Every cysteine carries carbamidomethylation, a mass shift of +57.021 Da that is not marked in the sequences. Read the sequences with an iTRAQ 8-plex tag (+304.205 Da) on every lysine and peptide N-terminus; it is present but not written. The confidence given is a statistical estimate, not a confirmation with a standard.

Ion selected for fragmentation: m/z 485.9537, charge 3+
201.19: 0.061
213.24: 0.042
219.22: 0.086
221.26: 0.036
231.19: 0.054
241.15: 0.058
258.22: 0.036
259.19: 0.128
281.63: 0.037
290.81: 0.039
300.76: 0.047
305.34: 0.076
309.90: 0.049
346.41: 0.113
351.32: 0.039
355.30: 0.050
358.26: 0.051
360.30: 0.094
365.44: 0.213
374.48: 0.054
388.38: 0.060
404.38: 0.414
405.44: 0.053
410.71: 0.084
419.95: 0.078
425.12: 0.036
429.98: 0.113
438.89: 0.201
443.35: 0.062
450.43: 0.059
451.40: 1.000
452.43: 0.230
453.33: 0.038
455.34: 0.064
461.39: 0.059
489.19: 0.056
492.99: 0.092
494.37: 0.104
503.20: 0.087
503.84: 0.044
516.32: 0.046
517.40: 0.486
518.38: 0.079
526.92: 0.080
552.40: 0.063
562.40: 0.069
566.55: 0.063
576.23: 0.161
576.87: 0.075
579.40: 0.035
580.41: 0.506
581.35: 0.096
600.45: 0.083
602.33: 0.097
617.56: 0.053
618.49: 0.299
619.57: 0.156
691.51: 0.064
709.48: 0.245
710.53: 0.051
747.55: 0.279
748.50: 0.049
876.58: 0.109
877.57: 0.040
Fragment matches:
y1	451.40
y2	580.41
y3	709.48
y3++	355.30
y4++	419.95
y6++	526.92
b1	404.38
b2	517.40
b3	618.49
b4	747.55
b5	876.58
b5++	438.89
b6++	503.20
y2-H2O	562.40
b3-H2O	600.45
b4-H2O++	365.44
b5-H2O++	429.98
b6-H2O++	494.37
b1 isotope	405.44
y1 isotope	452.43
b2 isotope	518.38
y2 isotope	581.35
b3 isotope	619.57
y3 isotope	710.53
b4 isotope	748.50
b5 isotope	877.57
First choice: VLTEEEK
Match confidence: strong, 90%
Runners-up: VITEEEK, very weak, 5%
Monoisotopic mass: 1454.8442 Da
Matched intensity: 68%
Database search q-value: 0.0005
Stretches of unproven order: none

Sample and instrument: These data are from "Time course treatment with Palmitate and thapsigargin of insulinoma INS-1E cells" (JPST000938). Organism(s): Rattus rattus. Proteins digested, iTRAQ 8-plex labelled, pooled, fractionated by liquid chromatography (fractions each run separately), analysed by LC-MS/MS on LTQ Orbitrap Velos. Recorded for this sample: material: INS-1E insulinoma cells; strain: INS-1E. Protein cleavage by trypsin. Precursors were fragmented using CID; instrument: LTQ Orbitrap Velos. MS2 resolution: low (0.5 m/z tolerance).